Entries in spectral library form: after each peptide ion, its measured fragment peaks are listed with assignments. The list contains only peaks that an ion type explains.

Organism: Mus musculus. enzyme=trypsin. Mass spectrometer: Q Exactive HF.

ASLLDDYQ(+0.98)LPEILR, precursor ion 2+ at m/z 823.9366
102.055 | 120 [E immonium] / 136.075 | 136 [Y immonium] / 159.076 | 57 [b2] / 175.119 | 126 [y1] / 201.124 | 94 [internal-SL]
215.139 | 58 [internal-Q(+0.98)L-CO] / 243.134 | 185 [internal-Q(+0.98)L] / 244.165 | 857 [a3] / 254.150 | 775 [b3-H2O] / 272.160 | 362 [b3]
288.203 | 105 [y2] / 401.287 | 56 [y3] / 615.297 | 58 [b6] / 627.382 | 790 [y5] / 740.466 | 421 [y6]
869.510 | 372 [y7] / 1032.574 | 383 [y8] / 1147.600 | 401 [y9] / 1228.576 | 235 [b11-H2O] / 1229.587 | 309 [b11-H2O isotope]
1262.627 | 999 [y10] / 1375.712 | 330 [y11]
Est. probability: 99%

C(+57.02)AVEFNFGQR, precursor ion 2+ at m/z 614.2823
120.081 | 99 [F immonium] / 133.043 | 121 [a1] / 175.119 | 122 [y1] / 204.080 | 931 [a2] / 232.075 | 999 [b2]
331.143 | 522 [b3] / 360.198 | 117 [y3] / 507.268 | 90 [y4] / 621.310 | 443 [y5] / 768.372 | 464 [y6]
897.420 | 939 [y7] / 996.490 | 898 [y8] / 1067.524 | 97 [y9]
Est. probability: 99%